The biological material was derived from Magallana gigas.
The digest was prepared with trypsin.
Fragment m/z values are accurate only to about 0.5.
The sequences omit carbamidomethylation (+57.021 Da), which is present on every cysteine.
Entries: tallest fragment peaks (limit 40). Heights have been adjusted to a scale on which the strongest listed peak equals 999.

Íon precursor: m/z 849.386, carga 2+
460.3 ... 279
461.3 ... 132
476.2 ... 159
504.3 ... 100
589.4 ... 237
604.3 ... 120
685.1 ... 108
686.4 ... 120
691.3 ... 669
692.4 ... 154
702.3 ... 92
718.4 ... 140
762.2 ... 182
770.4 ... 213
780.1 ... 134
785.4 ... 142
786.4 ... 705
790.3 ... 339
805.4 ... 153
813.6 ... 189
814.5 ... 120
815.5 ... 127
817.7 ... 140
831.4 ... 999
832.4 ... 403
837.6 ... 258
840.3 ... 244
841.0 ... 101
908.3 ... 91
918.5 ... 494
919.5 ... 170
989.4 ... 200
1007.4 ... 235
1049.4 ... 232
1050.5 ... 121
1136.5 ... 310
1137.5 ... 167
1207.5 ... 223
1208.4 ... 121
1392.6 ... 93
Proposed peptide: ASM(ox)GQASMGAVSQGGQSK
Assignment confidence: high, 99%
Mods: oxidation on M3
Chemical formula: C65H112N22O27S2
Intensity explained: 51%
Bond coverage: 10 of 17
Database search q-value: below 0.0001
Order not fixed by the main ion series: A1-S2, G4-Q5, G9-A10, G14-K18
Fragment ions: 476.2 -> y5, 604.3 -> y6, 691.3 -> y7, 790.3 -> y8, 918.5 -> y10, 1049.4 -> y11, 1136.5 -> y12, 1207.5 -> y13, 1392.6 -> y15, 770.4 -> y16++, 780.1 -> b8, 908.3 -> b10, 1007.4 -> b11, 762.2 -> b8-H2O, 989.4 -> b11-H2O, 840.3 -> precursor-H2O++, 692.4 -> y7 iso1, 919.5 -> y10 iso1, 1050.5 -> y11 iso1, 1137.5 -> y12 iso1, 1208.4 -> y13 iso1